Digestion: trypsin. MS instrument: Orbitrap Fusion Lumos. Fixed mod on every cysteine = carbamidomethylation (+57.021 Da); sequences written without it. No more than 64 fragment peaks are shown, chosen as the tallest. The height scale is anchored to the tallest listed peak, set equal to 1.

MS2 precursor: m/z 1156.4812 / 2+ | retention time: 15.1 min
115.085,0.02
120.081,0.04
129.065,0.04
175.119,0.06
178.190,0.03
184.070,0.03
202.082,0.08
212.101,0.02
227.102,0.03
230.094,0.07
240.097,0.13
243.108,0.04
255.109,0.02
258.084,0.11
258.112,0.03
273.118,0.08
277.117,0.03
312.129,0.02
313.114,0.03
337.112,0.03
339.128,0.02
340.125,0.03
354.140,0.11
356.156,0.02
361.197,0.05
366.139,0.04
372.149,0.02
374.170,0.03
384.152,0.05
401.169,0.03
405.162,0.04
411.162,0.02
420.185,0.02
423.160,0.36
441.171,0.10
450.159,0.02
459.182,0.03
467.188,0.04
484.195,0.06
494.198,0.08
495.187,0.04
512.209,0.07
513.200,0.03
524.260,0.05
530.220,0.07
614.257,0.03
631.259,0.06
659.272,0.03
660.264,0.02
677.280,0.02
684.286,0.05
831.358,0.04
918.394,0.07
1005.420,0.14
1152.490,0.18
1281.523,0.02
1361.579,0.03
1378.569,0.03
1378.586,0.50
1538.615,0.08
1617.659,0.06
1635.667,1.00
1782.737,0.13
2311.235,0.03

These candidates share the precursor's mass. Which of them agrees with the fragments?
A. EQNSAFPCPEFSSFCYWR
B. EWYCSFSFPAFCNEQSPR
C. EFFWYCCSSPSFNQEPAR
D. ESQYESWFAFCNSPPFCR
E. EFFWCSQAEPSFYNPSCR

Candidate A. How many b and y ions does each candidate match? 17 for A, 1 for B, 2 for C, 1 for D and 2 for E.

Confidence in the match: confident
Peak labels: 175.119 y1 +R; 361.197 y2 +W; 524.260 y3 +Y; 684.286 y4 +C; 831.358 y5 +F; 918.394 y6 +S; 1005.420 y7 +S; 1152.490 y8 +F; 1281.523 y9 +E; 1378.586 y10 +P; 1538.615 y11 +C; 1635.667 y12 +P; 1782.737 y13 +F; 372.149 b3 +EQN; 459.182 b4 +S; 530.220 b5 +A; 677.280 b6 +F; 1617.659 y12-H2O; 240.097 b2-H2O; 354.140 b3-H2O; 441.171 b4-H2O; 512.209 b5-H2O; 659.272 b6-H2O; 660.264 b6-NH3; 184.070 internal-NS-H2O; 202.082 internal-NS; 227.102 internal-PE; 243.108 internal-QN; 255.109 internal-NSA-H2O; 273.118 internal-NSA; 277.117 internal-EF; 374.170 internal-PEF; 420.185 internal-NSAF; 120.081 imm F